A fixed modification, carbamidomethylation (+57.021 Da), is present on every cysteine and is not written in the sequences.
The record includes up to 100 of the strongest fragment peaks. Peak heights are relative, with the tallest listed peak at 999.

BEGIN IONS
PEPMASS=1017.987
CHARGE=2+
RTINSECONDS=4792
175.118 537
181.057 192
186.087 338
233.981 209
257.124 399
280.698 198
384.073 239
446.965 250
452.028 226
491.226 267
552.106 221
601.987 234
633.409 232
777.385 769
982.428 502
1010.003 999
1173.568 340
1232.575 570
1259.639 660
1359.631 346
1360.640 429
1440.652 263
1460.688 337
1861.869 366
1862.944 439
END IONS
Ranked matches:
- ANAAAYLQHLCFENEGVK [90%]
Chemical formula: C89H135N25O28S
Calculated mass: 2033.9629 Da
Intensity explained: 23%
Bonds covered: 5 of 17
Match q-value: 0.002
Taxon: Homo sapiens
Observed mass: 2033.959 Da
Stretches of unproven order: A1-N2, A4-Q8, H9-L10, C11-F12, E13-K18
Identified fragments: b2 (186.087), b3 (257.124), y8 (982.428), y10 (1232.575), b12 (1360.640)

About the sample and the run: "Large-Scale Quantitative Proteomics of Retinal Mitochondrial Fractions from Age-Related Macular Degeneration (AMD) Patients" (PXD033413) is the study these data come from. The sample derives from Homo sapiens. Protease for the digest: trypsin. MS/MS acquired on Orbitrap Fusion Lumos.